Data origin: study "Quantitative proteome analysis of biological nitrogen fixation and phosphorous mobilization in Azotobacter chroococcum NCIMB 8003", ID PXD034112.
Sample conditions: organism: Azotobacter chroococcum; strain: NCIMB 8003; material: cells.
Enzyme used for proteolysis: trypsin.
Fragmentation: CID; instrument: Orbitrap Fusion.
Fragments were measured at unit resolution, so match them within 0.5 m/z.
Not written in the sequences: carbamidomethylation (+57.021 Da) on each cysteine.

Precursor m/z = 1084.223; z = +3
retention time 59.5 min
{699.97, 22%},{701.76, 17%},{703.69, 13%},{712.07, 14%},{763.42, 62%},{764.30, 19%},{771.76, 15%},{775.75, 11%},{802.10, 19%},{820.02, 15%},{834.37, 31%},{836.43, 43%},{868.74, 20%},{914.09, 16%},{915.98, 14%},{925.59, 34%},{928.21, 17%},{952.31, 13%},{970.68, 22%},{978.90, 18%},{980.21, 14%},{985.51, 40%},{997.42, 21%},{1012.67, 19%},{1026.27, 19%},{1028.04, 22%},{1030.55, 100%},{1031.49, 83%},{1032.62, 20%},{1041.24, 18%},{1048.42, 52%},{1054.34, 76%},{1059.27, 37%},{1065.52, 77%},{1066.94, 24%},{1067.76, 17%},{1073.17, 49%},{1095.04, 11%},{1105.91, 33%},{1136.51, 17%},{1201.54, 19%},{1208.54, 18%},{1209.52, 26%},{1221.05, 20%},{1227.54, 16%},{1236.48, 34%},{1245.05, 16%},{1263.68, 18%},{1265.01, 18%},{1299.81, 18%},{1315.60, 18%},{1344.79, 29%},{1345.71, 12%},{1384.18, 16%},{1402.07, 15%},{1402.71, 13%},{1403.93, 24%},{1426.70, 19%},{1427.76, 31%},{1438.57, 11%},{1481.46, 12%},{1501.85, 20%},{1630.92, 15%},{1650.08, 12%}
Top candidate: FTTTLSAEQQRYPVLLSNGNPVASGSADNGR (probable)
Modifications: none
Molecular formula: C138H220N42O49
Calculated mass: 3249.6014 Da
Explained intensity: 34%
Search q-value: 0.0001
Observed mass: 3249.647 Da
Order not fixed by the main ion series: F1-Q9, Q10-R11, P13-L15, P21-V22, S24-R31
Ion assignments: 701.76 y15^2; 763.42 y8; 764.30 y8 iso1; 834.37 y9; 868.74 b15^2; 1030.55 y11; 1031.49 y11 iso1; 1054.34 b19^2; 1136.51 y22^2; 1201.54 y13; 1209.52 b22^2; 1245.05 b23^2; 1263.68 b11; 1315.60 y14; 1402.71 y15; 1426.70 b12